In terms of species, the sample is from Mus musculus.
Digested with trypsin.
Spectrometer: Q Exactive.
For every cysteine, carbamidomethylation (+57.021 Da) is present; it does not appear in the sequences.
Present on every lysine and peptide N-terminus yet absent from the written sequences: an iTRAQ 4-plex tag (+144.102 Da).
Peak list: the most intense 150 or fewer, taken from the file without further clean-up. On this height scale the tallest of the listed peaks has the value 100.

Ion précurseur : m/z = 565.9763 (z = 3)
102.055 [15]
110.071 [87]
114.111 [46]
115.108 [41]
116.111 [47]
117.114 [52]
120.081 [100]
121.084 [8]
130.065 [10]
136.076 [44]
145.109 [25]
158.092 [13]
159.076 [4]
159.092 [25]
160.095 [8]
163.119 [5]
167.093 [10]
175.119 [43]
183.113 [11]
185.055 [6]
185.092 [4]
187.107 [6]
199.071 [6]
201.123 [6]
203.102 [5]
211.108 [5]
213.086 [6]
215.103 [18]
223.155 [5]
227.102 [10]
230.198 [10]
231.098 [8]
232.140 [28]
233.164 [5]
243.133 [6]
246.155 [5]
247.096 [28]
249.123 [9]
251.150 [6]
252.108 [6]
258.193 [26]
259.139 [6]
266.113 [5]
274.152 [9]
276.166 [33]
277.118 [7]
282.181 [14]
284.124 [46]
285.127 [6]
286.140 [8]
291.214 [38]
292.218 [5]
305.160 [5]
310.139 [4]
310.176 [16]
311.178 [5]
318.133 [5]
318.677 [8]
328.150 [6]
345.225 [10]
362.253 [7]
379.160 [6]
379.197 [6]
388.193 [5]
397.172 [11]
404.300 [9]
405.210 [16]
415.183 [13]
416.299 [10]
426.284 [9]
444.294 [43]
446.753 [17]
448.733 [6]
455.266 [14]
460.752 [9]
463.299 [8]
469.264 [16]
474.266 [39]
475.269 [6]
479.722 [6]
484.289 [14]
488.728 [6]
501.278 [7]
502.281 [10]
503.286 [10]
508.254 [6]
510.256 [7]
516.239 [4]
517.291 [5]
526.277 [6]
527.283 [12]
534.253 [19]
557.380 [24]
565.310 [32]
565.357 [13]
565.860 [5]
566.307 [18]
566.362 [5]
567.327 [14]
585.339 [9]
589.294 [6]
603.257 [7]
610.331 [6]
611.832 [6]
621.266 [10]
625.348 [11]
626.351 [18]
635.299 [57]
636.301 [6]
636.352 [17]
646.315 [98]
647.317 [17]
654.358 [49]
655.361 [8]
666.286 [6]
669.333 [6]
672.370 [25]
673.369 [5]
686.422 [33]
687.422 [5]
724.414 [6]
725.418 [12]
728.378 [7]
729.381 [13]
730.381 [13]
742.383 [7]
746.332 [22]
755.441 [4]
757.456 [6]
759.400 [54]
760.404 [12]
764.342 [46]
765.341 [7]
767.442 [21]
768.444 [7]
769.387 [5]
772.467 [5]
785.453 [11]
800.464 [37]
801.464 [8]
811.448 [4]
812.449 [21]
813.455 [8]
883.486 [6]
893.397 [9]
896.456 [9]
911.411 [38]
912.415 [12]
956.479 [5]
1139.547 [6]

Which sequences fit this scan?
1. LSVIENHLGDLEGR (0.99)

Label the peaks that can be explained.
mz,ion
102.055,immonium E
110.071,immonium H
114.111,reporter
115.108,reporter
116.111,reporter
117.114,reporter
145.109,intact tag
158.092,y1-NH3
175.119,y1
230.198,a1
232.140,y2
258.193,b1
286.140,internal LGD
345.225,b2
415.183,internal GDLE
416.299,a3
426.284,b3-H2O
444.294,b3
448.733,y8^2+
460.752,b7-NH3^2+
469.264,b7^2+
474.266,y4
475.269,y4 M+1
517.291,b8-NH3^2+
557.380,b4
589.294,y5
611.832,b10^2+
646.315,y6
647.317,y6 M+1
686.422,b5
687.422,b5 M+1
759.400,y7
760.404,y7 M+1
772.467,a6
800.464,b6
801.464,b6 M+1
896.456,y8
1139.547,y10

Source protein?
Cilia- and flagella-associated protein 91 (Cfap91, Q8BRC6), residues 560 to 573.

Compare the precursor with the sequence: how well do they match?
The calculated m/z comes out at 565.9764, for an error of -0.2 ppm.

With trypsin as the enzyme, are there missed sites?
Zero missed sites.

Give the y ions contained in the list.
y1, y2, y4, y5, y6, y7, y8 and y10.